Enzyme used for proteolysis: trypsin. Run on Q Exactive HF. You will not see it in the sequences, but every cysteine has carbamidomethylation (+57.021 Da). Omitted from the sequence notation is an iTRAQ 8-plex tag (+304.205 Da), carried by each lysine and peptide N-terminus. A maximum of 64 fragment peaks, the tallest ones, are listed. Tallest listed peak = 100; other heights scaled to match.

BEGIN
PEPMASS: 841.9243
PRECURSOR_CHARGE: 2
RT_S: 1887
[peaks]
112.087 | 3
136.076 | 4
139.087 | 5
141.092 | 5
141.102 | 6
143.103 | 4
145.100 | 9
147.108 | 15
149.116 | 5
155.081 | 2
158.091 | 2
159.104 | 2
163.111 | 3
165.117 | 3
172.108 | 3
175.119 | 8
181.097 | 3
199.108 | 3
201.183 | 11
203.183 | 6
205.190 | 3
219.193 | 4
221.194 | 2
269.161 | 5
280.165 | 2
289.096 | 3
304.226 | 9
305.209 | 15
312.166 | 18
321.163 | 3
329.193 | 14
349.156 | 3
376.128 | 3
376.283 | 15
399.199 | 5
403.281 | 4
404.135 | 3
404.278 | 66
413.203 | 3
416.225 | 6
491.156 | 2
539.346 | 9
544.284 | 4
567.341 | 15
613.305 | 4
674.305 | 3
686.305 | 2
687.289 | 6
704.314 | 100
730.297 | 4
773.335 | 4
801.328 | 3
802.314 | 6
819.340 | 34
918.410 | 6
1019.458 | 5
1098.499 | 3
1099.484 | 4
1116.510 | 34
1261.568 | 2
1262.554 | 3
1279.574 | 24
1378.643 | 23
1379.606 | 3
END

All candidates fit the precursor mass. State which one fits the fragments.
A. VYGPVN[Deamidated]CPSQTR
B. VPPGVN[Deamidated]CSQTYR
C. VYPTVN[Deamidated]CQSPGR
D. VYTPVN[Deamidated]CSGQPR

C: VYPTVN[Deamidated]CQSPGR.

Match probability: 99%
Peak identities:
* 112.087 = Imm-R-NH3
* 136.076 = Imm-Y
* 155.081 = internal-PG
* 158.091 = y1-NH3
* 175.119 = y1
* 181.097 = internal-PT-H2O
* 199.108 = internal-PT
* 289.096 = internal-CQ
* 312.166 = y3-NH3
* 329.193 = y3
* 376.128 = internal-CQS
* 376.283 = a1
* 399.199 = y4-NH3
* 404.278 = b1
* 413.203 = internal-PTVN[Deamidated]
* 416.225 = y4
* 491.156 = internal-N[Deamidated]CQS
* 539.346 = a2
* 544.284 = y5
* 567.341 = b2
* 686.305 = y6-H2O
* 687.289 = y6-NH3
* 704.314 = y6
* 801.328 = y7-H2O
* 802.314 = y7-NH3
* 819.340 = y7
* 918.410 = y8
* 1019.458 = y9
* 1098.499 = y10-H2O
* 1099.484 = y10-NH3
* 1116.510 = y10
* 1261.568 = y11-H2O
* 1262.554 = y11-NH3
* 1279.574 = y11